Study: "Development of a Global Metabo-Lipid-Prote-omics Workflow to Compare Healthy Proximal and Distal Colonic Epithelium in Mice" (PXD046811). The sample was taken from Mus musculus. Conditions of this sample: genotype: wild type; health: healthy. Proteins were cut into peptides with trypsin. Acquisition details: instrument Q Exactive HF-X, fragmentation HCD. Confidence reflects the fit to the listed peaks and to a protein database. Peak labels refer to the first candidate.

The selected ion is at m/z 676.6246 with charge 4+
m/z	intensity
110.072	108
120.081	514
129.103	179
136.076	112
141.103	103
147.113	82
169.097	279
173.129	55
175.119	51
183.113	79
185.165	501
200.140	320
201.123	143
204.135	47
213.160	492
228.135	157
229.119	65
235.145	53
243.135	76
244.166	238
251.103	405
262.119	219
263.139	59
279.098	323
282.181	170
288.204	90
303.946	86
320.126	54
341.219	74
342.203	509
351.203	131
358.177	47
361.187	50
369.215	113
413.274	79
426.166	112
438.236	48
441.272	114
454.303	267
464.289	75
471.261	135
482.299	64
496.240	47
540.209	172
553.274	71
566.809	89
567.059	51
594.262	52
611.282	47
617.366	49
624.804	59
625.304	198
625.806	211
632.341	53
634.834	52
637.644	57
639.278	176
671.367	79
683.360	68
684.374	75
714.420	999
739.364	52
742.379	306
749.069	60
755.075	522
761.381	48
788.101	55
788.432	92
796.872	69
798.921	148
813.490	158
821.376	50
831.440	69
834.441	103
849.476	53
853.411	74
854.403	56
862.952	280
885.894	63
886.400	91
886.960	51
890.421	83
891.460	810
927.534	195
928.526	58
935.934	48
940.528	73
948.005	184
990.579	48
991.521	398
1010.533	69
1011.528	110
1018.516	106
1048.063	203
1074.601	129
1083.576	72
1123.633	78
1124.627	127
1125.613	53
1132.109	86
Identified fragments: imm H = 110.07, y1 = 175.12, a2 = 185.17, b2 = 213.16, internal LGG = 228.14, internal PAL = 282.18, y2 = 288.20, b3 = 342.20, internal PALS = 369.22, a4 = 413.27, b4 = 441.27, internal PALSL = 482.30, y6 = 632.34, y11++ = 634.83, y14++ = 742.38, y23+++ = 755.08, y7 = 761.38, y24+++ = 788.10, y24+++ isotope = 788.43, y15++ = 798.92, y16++ = 834.44, y17++ = 862.95, y8 = 890.42, y18++ = 891.46, y19++ = 948.01, y20++ = 991.52, y9 = 1018.52, y21++ = 1048.06, y22++ = 1083.58, y23++ = 1132.11
Proposed peptide: VLEVPALSLGGAIGSAHLKEEASGELR
P(correct): 99%
Chemical formula: C118H199N33O39
Monoisotopic mass: 2702.4603 Da
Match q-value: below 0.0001
Protein match: Synemin (Synm, Q70IV5)
Location: 891-917
Observed mass: 2702.469 Da
Residues whose order the peaks leave open: V1-L2, G14-A16, H17-L18, A22-E25
Probable co-eluting peptide: DYFNVPYPLPK/2 at m/z 676.85, with y1 = 147.11, y2 = 244.17, b2 = 279.10, b3 = 426.17, y4 = 454.30, b4 = 540.21, y5 = 617.37, b5 = 639.28, y6 = 714.42, y7 = 813.49, y8 = 927.53, y9 = 1074.60